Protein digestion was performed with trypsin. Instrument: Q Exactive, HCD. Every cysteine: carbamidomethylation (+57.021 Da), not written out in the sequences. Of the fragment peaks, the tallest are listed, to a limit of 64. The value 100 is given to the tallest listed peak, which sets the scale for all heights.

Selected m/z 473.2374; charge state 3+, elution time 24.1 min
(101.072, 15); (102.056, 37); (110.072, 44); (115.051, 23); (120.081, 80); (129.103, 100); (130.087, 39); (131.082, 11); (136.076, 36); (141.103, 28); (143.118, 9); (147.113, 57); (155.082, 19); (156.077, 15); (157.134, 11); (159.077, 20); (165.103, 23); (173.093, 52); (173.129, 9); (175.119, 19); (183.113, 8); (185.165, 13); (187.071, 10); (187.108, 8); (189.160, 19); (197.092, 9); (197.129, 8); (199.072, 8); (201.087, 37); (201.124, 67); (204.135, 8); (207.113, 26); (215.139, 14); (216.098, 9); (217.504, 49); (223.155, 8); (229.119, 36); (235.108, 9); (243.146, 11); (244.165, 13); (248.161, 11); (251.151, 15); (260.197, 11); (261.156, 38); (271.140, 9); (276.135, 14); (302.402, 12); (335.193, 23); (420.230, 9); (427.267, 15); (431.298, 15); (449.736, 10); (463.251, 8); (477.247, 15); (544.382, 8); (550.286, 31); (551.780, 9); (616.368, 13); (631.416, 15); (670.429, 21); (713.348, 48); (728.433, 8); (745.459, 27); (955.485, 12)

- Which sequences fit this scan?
  VESFK(+114.04)YSQSTK (confidence 0.99)

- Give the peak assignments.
    129.103 y1-18
  120.081 imm F
  201.124 a2
  147.113 y1
  713.348 y6
  130.087 y1-17
  102.056 imm E
  136.076 imm Y
  229.119 b2
  550.286 y5
  335.193 y3
  477.247 internal SFK(+114.04)
  101.072 imm Q
  955.485 y7
  248.161 y2
  551.780 y8^2+
  463.251 y4

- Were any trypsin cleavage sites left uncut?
  No missed cleavages.

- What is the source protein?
  Phosphorylase b kinase regulatory subunit alpha, skeletal muscle isoform (PHKA1, P46020), residues 99 to 109.

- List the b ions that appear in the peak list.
  b2.

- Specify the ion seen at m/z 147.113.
  What appears at m/z 147.113 is y1, namely the last residue (K), charge 1+.